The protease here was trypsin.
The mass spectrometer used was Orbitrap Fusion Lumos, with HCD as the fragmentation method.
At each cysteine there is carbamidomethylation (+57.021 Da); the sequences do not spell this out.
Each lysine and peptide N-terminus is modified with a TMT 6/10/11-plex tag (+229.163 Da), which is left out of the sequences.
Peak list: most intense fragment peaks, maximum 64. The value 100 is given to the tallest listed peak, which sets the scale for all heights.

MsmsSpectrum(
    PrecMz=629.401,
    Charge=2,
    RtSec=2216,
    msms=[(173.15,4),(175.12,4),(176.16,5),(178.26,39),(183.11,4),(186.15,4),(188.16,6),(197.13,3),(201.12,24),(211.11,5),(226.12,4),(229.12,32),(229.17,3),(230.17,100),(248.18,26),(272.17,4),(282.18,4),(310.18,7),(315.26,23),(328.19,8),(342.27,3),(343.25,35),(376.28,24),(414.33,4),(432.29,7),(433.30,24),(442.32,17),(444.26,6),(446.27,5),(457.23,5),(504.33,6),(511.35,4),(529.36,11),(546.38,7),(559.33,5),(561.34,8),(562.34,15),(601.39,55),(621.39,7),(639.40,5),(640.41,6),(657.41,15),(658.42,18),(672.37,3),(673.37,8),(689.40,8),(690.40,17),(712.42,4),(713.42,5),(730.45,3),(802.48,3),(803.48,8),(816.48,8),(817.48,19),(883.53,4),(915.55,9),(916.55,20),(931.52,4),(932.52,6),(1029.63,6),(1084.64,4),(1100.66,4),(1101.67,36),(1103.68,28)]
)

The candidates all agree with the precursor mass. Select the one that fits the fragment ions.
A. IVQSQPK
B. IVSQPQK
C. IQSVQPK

B; IVSQPQK. b and y ions with a match: 7 for A, 9 for B and 5 for C.

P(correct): 0.99
Identified fragments:
376.28 → y1
504.33 → y2
601.39 → y3
816.48 → y5
915.55 → y6
343.25 → b1
442.32 → b2
529.36 → b3
657.41 → b4
712.42 → y4-NH3
511.35 → b3-H2O
639.40 → b4-H2O
315.26 → a1
414.33 → a2
230.17 → tag ion